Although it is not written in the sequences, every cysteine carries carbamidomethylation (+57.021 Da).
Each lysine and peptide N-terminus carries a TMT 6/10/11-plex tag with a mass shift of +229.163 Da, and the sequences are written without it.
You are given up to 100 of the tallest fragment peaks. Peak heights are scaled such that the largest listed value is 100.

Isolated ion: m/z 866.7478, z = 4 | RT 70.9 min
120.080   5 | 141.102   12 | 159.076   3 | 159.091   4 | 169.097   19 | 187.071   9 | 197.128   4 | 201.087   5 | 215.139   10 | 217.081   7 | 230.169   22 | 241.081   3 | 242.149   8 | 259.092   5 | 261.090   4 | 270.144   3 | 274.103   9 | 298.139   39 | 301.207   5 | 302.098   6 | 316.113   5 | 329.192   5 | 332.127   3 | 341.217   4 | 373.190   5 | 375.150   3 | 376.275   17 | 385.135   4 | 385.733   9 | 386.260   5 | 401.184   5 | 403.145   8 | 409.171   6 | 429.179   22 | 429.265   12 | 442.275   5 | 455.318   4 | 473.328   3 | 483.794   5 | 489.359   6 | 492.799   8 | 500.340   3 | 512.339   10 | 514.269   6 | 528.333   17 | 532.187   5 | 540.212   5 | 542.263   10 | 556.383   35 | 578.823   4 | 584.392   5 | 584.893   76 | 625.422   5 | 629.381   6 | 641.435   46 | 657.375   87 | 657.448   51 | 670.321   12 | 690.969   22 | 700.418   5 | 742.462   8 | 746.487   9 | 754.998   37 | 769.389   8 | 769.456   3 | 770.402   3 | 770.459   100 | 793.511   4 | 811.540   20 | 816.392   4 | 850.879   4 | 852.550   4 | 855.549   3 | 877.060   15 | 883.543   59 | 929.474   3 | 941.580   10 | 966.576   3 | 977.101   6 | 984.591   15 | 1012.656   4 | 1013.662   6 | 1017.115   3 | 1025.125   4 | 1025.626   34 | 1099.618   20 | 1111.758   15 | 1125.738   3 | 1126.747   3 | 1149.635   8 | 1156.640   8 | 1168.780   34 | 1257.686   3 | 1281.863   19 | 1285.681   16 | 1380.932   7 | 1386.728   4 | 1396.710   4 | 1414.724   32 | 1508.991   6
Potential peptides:
#1 AQVEIITDGEEPAEMIQVLGPKPALK (confidence 0.99)
Calculated monoisotopic mass: 3462.9616 Da | Mass error: +0.1 ppm | Order taken from the database: P21-K22, P23-A24
Peaks accounted for:
ion	m/z
b5	770.459
b4	657.375
y7²⁺	584.893
b6	883.543
y4	657.448
y8²⁺	641.435
EPA internal	298.139
y10²⁺	754.998
y6²⁺	556.383
y7	1168.780
y15²⁺	1025.626
b11	1414.724
y9²⁺	690.969
PAEM internal	429.179
tag ion	230.169
b8	1099.618
y11²⁺	811.540
PA internal	169.097
y8	1281.863
b3	528.333
y1	376.275
b10	1285.681
y6	1111.758
b7	984.591
y12²⁺	877.060
PAEMIQ internal	670.321
b2	429.265
PA-CO internal	141.102
PAEMI internal	542.263
GPK internal	512.339
IT internal	215.139
y13²⁺	941.580
GE internal	187.071
TDG internal	274.103
y10-NH3²⁺	746.487
b9	1156.640
a5	742.462
IQ internal	242.149
TDGE internal	403.145
y9	1380.932
TD internal	217.081
y2	489.359
y10	1508.991
DGE internal	302.098
a4	629.381
y14²⁺	977.101
MIQ internal	373.190
LGPK internal	625.422
GEE internal	316.113
EE internal	259.092
AE internal	201.087
b1	301.207
b11-H2O	1396.710
IQV internal	341.217
IT-H2O internal	197.128
a11	1386.728
PK internal	455.318
EM internal	261.090
a3	500.340
EE-H2O internal	241.081
a10	1257.686
y15-NH3²⁺	1017.115
a6	855.549
AEM internal	332.127
b7-H2O	966.576
GE-CO internal	159.076

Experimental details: Species: Mus musculus. Recorded for this sample: strain: C57BL/6N; sex: male and female mixed in TMT set. Peptides were generated by digestion with trypsin. Instrument and fragmentation method: Orbitrap Exploris 240, HCD.